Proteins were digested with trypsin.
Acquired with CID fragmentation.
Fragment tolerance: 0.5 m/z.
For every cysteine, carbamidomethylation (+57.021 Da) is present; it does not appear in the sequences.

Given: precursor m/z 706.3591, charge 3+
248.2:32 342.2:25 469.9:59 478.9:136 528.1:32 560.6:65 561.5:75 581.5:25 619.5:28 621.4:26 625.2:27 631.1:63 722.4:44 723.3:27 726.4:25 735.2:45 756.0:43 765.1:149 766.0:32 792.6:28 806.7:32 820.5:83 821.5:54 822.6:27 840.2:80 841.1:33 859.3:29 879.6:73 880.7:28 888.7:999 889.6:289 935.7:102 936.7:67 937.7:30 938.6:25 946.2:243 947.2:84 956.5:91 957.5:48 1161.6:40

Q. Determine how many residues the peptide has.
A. Its length is 18 residues.

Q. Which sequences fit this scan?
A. LLDPPLHEFVPHTDEETK
Certainty: very strong

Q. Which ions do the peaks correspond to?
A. 248.2 [y2]; 342.2 [b3]; 478.9 [y8^2+]; 581.5 [b10^2+]; 722.4 [y6]; 735.2 [y12^2+]; 806.7 [b14^2+]; 840.2 [y14^2+]; 859.3 [y7]; 888.7 [y15^2+]; 935.7 [b16^2+]; 946.2 [y16^2+]; 956.5 [y8]; 957.5 [y8 M+1]; 1161.6 [b10]

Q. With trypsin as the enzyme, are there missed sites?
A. No, none.